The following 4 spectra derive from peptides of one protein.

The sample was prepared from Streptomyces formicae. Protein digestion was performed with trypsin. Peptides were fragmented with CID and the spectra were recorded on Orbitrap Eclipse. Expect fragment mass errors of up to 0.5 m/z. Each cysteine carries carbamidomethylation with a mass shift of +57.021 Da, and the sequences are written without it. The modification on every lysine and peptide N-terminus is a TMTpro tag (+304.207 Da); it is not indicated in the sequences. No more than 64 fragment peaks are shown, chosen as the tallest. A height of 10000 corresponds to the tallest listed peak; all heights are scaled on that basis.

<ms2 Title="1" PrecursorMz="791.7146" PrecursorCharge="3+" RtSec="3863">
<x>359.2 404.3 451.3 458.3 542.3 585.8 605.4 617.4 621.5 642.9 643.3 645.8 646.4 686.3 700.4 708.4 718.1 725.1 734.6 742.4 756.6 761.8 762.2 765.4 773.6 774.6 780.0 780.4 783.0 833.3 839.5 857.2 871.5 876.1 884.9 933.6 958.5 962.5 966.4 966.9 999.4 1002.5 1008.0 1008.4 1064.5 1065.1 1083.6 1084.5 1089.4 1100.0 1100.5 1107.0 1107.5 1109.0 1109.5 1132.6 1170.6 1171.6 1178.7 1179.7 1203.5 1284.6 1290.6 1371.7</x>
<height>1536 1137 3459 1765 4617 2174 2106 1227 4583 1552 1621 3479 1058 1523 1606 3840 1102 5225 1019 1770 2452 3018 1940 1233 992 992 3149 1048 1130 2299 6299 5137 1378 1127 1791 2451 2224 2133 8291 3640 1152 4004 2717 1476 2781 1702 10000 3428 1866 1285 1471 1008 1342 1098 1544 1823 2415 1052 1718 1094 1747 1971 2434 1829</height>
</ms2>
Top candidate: AATCMYSNSPDEHFVIAR
How sure: 0.99
Runners-up: none found
Annotated peaks: 1083.6 (y9) | 839.5 (b5) | 542.3 (y9++) | 1002.5 (b6) | 708.4 (b4) | 645.8 (b9++) | 1084.5 (y9 M+1) | 1064.5 (b16++) | 1008.0 (b15++) | 1290.6 (b9) | 1170.6 (y10) | 833.3 (y14++) | 958.5 (b14++) | 585.8 (y10++) | 605.4 (y5) | 1284.6 (y11) | 1089.4 (b7) | 1371.7 (y12) | 884.9 (b13++) | 742.4 (y6) | 458.3 (y4) | 1203.5 (b8) | 642.9 (y11++) | 359.2 (y3) | 686.3 (y12++) | 871.5 (y7) | 1100.0 (b17++) | 876.1 (b13-H2O++) | 1171.6 (y10 M+1)

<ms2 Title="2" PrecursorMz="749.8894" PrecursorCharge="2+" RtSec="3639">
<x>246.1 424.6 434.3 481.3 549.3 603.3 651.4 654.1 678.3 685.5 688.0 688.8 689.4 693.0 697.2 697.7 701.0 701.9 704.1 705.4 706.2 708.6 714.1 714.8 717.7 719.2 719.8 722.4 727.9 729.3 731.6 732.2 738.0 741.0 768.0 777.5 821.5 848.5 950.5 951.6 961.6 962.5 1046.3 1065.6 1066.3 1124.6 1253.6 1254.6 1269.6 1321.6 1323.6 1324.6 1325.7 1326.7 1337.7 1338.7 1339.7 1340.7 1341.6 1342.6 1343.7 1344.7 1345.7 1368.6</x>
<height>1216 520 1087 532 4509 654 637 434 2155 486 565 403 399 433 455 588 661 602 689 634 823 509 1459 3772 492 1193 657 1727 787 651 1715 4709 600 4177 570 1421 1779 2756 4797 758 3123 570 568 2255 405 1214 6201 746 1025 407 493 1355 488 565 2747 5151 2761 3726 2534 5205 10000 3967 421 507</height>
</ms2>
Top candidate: EDEVALYEAR
How sure: 0.99
Runners-up: none found
Annotated peaks: 1253.6 (b8) | 950.5 (y8) | 549.3 (b2) | 741.0 (prec-H2O++) | 961.6 (b6) | 848.5 (b5) | 1065.6 (y9) | 678.3 (b3) | 821.5 (y7) | 722.4 (y6) | 777.5 (b4) | 1324.6 (b9) | 246.1 (y2) | 1124.6 (b7) | 434.3 (b1) | 951.6 (y8 M+1) | 1254.6 (b8 M+1) | 651.4 (y5) | 705.4 (y6-NH3) | 962.5 (b6 M+1) | 1325.7 (b9 M+1)

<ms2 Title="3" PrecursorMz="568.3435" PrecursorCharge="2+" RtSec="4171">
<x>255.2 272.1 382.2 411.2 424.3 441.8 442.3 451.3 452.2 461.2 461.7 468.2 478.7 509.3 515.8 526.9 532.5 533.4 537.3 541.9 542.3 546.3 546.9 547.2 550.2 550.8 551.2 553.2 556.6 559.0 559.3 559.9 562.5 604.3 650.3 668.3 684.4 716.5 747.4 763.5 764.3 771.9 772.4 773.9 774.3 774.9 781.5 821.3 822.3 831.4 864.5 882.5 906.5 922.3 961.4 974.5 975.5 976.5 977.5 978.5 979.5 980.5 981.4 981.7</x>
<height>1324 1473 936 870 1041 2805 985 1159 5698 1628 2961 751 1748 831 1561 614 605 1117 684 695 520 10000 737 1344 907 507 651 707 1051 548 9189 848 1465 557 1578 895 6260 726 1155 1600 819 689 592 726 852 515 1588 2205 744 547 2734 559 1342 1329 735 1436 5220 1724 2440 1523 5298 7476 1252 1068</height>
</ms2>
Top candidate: FPTLTPR
How sure: 0.95
Runners-up: none found
Annotated peaks: 559.3 (prec-H2O++) | 684.4 (y6) | 452.2 (b1) | 864.5 (b5) | 763.5 (b4) | 650.3 (b3) | 272.1 (y2) | 255.2 (y2-NH3) | 424.3 (a1) | 764.3 (b4 M+1) | 468.2 (y4-H2O) | 961.4 (b6)

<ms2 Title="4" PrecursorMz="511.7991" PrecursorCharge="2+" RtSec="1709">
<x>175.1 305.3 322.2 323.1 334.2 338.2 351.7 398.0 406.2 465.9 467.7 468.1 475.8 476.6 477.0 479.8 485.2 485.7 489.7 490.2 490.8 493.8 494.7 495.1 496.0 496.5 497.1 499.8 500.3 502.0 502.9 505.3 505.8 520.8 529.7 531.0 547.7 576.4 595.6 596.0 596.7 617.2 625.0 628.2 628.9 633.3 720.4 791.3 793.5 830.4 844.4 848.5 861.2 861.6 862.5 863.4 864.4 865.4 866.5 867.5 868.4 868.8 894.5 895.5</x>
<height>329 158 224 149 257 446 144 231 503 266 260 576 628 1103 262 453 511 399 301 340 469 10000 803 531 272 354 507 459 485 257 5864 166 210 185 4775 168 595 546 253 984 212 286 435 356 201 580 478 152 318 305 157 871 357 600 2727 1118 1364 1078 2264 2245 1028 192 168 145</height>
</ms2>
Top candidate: TVAGSQR
How sure: 0.95
Runners-up: none found
Annotated peaks: 502.9 (prec-H2O++) | 848.5 (b6) | 633.3 (b4) | 576.4 (b3) | 406.2 (b1) | 500.3 (y5-H2O) | 720.4 (b5) | 175.1 (y1) | 830.4 (b6-H2O) | 617.2 (y6)

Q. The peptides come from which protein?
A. Monomeric sarcosine oxidase (soxA, A0A291Q364).

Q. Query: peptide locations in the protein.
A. TVAGSQR (100-106), FPTLTPR (127-133), EDEVALYEAR (134-143), AATCMYSNSPDEHFVIAR (312-329).

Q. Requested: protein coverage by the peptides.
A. The protein has 389 residues and they cover 42 of them (11%).